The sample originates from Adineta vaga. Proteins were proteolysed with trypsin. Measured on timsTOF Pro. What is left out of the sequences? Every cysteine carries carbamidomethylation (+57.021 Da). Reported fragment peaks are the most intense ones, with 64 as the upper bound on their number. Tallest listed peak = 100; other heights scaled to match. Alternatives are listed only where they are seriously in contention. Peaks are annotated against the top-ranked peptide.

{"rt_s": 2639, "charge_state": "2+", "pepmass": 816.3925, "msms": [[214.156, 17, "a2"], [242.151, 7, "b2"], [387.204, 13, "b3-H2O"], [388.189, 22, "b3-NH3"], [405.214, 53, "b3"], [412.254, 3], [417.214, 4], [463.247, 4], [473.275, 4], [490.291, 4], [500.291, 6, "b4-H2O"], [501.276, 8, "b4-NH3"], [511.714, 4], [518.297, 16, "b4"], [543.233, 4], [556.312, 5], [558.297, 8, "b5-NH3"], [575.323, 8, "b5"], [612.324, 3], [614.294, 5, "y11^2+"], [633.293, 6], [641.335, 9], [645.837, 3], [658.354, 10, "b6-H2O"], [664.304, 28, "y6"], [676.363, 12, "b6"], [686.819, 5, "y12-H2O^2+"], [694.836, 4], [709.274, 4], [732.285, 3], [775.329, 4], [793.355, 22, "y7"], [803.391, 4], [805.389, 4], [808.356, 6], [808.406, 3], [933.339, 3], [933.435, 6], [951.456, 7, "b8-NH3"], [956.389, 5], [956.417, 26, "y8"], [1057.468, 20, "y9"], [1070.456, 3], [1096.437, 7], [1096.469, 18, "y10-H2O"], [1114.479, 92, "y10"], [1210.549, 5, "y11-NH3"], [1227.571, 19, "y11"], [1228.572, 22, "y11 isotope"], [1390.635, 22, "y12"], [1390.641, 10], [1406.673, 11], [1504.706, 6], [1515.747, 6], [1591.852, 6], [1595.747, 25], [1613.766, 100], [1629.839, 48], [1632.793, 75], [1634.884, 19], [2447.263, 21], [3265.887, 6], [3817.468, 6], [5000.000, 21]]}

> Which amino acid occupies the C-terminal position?
K (lysine).

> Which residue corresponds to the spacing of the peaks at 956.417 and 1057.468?
The distance between the peaks is 101.051, which fits the residue mass of threonine (T), 101.048.

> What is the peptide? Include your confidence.
QLYLGTYESNNMAK
Reliability: near certain, 99%

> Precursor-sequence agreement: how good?
The mass error is +2.7 ppm, as the calculated m/z is 816.3903.

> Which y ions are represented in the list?
y6, y7, y8, y9, y10, y11 and y12.

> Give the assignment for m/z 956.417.
It is y8 at m/z 956.417: the last 8 residues (YESNNMAK), charge 1+.